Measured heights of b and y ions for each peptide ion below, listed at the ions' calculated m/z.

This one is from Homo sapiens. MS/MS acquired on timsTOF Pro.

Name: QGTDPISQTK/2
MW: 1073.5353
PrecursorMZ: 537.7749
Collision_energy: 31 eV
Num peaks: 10
287.135 360 b3
376.219 999 y3
402.162 234 b4
463.251 283 y4
576.335 425 y5
612.299 245 b6
673.388 884 y6
788.415 467 y7
889.463 329 y8
946.484 368 y9

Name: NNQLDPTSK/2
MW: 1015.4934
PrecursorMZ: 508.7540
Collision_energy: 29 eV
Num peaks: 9
234.145 804 y2
335.193 639 y3
357.152 999 b3
432.245 946 y4
547.272 699 y5
585.263 969 b5
660.356 954 y6
788.415 240 y7
902.458 466 y8

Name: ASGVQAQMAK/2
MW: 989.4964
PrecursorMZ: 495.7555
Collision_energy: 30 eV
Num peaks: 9
216.098 370 b3
349.190 331 y3
443.225 261 b5
477.249 258 y4
548.286 251 y5
676.345 999 y6
775.413 334 y7
832.435 271 y8
919.467 258 y9

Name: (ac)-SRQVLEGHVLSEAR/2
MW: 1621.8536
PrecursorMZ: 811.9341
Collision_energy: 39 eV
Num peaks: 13
375.199 909 y3
414.210 74 b3
462.231 581 y4
575.315 786 y5
674.383 606 y6
755.405 459 b6
811.442 778 y7
812.426 205 b7
868.464 999 y8
1048.553 418 b9
1161.637 254 b10
1248.670 459 b11
1377.712 737 b12

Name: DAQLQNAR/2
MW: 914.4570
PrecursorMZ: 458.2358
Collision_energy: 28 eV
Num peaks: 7
315.130 234 b3
360.199 191 y3
428.214 138 b4
488.258 633 y4
601.342 999 y5
729.400 526 y6
800.437 119 y7

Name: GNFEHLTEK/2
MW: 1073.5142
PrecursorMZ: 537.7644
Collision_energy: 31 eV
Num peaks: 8
377.203 886 y3
585.242 515 b5
627.346 721 y5
698.326 989 b6
756.389 741 y6
799.373 999 b7
903.457 917 y7
928.416 463 b8

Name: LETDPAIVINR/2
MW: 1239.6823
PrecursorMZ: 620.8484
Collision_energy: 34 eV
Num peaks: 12
243.134 233 b2
289.162 86 y2
344.182 365 b3
459.209 490 b4
501.314 400 y4
614.398 198 y5
685.436 365 y6
740.383 245 b7
782.488 999 y7
897.515 381 y8
998.563 723 y9
1127.605 455 y10

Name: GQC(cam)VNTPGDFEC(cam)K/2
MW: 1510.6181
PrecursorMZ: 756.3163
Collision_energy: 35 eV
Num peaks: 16
307.143 242 y2
346.118 592 b3
436.186 368 y3
445.186 195 b4
559.229 353 b5
583.254 234 y4
660.277 368 b6
698.281 314 y5
755.303 170 y6
814.351 202 b8
852.356 999 y7
953.403 274 y8
1067.446 357 y9
1166.515 653 y10
1205.489 133 b11
1326.545 357 y11

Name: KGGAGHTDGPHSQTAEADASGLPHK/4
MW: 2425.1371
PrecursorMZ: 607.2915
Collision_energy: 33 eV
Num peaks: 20
355.203 445 y7 2+
381.224 560 y3
508.239 549 b11 2+
508.263 554 b6
551.330 797 y5
609.310 237 b7
615.784 243 b13 2+
638.362 693 y6
666.308 566 b14 2+
701.827 728 b15 2+
709.399 999 y7
766.348 595 b16 2+
859.380 572 b18 2+
895.463 364 y9
938.414 514 b20 2+
966.925 439 b21 2+
1015.470 537 b11
1024.506 115 y10
1095.543 358 y11
1196.591 381 y12

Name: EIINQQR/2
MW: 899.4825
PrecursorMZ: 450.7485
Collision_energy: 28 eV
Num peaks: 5
243.134 475 b2
431.236 198 y3
545.279 999 y4
658.363 613 y5
771.447 386 y6

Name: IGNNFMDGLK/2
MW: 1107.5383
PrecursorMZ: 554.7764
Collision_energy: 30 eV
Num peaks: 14
285.156 156 b3
317.218 133 y3
399.199 185 b4
432.245 209 y4
546.267 62 b5
563.286 295 y5
677.308 144 b6
710.354 242 y6
792.334 238 b7
824.397 300 y7
849.356 228 b8
938.440 431 y8
962.440 62 b9
995.461 999 y9

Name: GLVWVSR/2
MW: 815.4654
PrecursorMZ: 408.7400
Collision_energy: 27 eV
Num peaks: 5
262.151 582 y2
361.219 697 y3
547.299 995 y4
642.361 162 b6
646.367 999 y5

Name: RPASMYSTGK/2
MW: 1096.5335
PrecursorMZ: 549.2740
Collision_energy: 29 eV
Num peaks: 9
412.230 374 b4
543.271 652 b5
706.334 869 b6
773.350 956 y7
793.366 834 b7
844.387 999 y8
894.414 686 b8
941.440 547 y9
951.435 686 b9